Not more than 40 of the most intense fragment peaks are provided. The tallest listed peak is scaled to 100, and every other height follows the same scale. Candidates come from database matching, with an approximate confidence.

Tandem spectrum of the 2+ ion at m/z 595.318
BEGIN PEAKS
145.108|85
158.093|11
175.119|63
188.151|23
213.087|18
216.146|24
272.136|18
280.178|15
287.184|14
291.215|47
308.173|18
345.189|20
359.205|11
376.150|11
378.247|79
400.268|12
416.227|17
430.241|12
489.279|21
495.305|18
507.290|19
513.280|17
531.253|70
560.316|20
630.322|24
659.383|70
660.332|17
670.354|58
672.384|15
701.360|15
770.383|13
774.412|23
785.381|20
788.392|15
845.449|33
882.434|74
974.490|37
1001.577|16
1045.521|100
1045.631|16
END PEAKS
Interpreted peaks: y1+ +R at 175.119; y4+ +SLN at 489.279; y5+ +A at 560.316; y6+ +V at 659.383; y7+ +D at 774.412; y8+ +A at 845.449; y9+ +E at 974.490; b1+ +[iTRAQ4plex]-A at 216.146; b2+ +E at 345.189; b3+ +A at 416.227; b4+ +D at 531.253; b5+ +V at 630.322; b6+ +A at 701.360; b7+ +S at 788.392; y1-NH3+ at 158.093; y2-NH3+ at 272.136; b7-H2O+ at 770.383; a1+ at 188.151; whole tag at 145.108
Shortlist:
1) [iTRAQ4plex]-AEADVASLNR | 99%
PTMs: an iTRAQ 4-plex tag on the N-terminus
Intensity explained: 50%
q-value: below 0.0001
Precursor neutral mass: 1188.621 Da
Residues the ladder does not order: L8-N9

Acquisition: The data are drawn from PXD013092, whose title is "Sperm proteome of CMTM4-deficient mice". The sample was obtained from Mus musculus. Experimental condition: material: sperm; itraq mix: Cmtm4 knockout and wild type. Protease for the digest: trypsin. Mass spectrometer used: Q Exactive.